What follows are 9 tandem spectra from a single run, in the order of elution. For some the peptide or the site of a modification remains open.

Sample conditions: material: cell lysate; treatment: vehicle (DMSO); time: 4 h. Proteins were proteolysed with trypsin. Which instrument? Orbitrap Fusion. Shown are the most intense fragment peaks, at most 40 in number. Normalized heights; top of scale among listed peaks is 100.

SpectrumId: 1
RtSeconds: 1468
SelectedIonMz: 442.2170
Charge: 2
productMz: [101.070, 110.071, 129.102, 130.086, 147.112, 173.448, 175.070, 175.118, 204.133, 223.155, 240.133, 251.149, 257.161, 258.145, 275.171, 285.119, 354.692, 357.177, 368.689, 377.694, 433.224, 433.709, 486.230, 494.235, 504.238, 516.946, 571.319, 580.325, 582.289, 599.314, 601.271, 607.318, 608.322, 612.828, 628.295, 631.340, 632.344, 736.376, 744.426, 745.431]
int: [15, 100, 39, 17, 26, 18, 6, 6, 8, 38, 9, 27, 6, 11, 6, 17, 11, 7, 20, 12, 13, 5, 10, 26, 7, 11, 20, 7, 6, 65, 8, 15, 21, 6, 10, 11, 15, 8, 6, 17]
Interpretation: unknown

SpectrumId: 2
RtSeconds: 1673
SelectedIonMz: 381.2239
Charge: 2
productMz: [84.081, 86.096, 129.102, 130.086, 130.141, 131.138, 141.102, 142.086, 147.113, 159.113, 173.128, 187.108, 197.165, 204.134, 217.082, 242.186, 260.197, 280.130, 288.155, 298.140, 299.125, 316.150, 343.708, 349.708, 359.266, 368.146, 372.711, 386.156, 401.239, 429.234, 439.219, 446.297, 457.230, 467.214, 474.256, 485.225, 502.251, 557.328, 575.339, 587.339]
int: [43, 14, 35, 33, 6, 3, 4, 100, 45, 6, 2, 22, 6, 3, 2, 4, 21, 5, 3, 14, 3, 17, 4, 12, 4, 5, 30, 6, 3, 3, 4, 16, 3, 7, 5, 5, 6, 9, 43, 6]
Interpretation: SVESIVK
ID confidence: tentative
Next best: SVESVIK [doubtful]
Two adjacent residues could be the other way round.
Assignments (best match): imm. K-NH3 at 84.081, imm. L/I at 86.096, y1-H2O at 129.102, y1-NH3 at 130.086, y1 at 147.113, a2 at 159.113, b2 at 187.108, internal-ES at 217.082, a3 at 288.155, b3-H2O at 298.140, b3 at 316.150, y3 at 359.266, p-NH3++ at 372.711, internal-VESI at 429.234, y4 at 446.297, y5-H2O at 557.328, y5 at 575.339

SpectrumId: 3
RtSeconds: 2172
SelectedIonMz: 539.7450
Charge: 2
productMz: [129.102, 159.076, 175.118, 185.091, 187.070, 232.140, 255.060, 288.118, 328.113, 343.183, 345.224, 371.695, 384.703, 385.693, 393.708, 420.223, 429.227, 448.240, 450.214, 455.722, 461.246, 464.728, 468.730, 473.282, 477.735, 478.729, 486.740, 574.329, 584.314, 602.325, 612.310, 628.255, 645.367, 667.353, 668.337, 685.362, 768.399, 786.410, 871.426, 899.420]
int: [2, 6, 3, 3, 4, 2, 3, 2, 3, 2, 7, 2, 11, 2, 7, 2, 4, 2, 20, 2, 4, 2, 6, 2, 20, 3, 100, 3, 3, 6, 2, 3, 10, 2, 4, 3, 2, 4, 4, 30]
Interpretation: unidentified

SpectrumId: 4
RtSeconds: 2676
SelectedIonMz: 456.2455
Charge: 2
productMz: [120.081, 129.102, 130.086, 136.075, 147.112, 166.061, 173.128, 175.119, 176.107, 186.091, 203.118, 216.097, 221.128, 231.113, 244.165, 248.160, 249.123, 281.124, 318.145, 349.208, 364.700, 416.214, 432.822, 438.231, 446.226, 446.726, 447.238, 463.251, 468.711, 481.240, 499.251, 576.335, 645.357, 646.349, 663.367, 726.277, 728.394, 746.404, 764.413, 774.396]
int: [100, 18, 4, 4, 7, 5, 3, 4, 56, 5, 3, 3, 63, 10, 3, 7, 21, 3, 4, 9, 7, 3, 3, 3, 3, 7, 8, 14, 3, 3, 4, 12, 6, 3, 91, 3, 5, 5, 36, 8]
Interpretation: TFSAASISK
ID confidence: tentative
Next best: FTSAASISK [doubtful]
Two adjacent residues could be the other way round.
Assignments (best match): imm. F at 120.081, y1-H2O at 129.102, y1-NH3 at 130.086, y1 at 147.112, a2 at 221.128, b2-H2O at 231.113, b2 at 249.123, b3-H2O at 318.145, p-H2O++ at 447.238, y6 at 576.335, y7-H2O at 645.357, y7-NH3 at 646.349, y7 at 663.367

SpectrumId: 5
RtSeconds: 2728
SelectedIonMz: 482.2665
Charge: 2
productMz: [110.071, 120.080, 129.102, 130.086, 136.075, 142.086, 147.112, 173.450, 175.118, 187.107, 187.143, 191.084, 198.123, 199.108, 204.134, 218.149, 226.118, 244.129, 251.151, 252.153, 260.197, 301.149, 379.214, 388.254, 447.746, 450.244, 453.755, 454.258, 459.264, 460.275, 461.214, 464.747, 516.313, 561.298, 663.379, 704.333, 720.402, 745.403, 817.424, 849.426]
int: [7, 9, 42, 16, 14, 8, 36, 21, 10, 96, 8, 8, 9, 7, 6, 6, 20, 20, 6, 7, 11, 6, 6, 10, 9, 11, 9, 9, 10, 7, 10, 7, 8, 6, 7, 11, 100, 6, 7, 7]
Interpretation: no confident match

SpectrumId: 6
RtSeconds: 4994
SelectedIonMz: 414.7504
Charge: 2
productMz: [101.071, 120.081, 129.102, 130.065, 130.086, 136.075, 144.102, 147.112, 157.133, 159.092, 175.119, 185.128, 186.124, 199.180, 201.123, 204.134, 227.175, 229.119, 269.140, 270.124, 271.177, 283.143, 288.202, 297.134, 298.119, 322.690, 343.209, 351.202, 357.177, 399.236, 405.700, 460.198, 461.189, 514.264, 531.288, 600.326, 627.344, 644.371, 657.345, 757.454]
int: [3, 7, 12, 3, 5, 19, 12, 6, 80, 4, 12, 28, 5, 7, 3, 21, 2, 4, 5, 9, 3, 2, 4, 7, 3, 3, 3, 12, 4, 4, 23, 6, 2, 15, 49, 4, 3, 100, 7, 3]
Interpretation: ALLDQLR
ID confidence: leaning
Assignments: imm. Q at 101.071, a2 at 157.133, y1 at 175.119, b2 at 185.128, internal-LL-CO at 199.180, internal-LD-CO at 201.123, internal-LL at 227.175, internal-LD at 229.119, y2-NH3 at 271.177, y2 at 288.202, y5++ at 322.690, internal-LDQ at 357.177, y3-NH3 at 399.236, y4-NH3 at 514.264, y4 at 531.288, y5-NH3 at 627.344, y5 at 644.371, y6 at 757.454

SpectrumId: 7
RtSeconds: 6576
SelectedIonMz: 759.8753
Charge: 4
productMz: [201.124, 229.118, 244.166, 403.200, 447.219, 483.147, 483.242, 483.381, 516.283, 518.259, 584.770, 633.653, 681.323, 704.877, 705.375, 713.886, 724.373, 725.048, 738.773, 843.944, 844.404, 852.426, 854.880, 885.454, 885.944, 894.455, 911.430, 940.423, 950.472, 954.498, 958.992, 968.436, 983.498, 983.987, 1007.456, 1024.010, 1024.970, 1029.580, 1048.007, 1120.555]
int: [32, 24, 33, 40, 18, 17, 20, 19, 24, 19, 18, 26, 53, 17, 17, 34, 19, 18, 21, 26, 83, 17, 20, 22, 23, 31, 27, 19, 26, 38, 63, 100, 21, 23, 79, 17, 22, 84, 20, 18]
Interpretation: LREQLKEEEIASPYTELYYYANGEK
ID confidence: fairly confident
Assignments: y4 at 447.219, y5 at 518.259, y6 at 681.323, b12-H2O++ at 704.877, b12-NH3++ at 705.375, b12++ at 713.886, b14++ at 843.944, b15-H2O++ at 885.454, b15-NH3++ at 885.944, b15++ at 894.455, b16-NH3++ at 950.472, b16++ at 958.992, y8 at 1007.456, y9 at 1120.555

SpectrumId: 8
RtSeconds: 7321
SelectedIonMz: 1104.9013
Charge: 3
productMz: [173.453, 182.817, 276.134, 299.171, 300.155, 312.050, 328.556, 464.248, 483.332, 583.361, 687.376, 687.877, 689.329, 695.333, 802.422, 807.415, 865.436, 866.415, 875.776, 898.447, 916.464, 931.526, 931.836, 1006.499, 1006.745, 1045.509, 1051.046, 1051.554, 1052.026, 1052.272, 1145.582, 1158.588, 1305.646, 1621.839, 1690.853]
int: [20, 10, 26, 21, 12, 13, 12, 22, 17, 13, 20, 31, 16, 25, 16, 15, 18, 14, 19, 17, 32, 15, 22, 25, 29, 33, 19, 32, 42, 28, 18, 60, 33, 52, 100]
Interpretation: unidentified

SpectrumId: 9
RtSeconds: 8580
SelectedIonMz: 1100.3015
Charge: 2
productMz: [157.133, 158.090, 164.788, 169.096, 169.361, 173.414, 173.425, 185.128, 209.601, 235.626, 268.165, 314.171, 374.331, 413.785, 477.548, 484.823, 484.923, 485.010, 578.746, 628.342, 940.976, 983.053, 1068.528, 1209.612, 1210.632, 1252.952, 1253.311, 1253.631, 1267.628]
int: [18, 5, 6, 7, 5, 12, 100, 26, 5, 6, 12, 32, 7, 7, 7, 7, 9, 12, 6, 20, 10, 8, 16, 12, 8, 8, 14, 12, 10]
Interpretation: unknown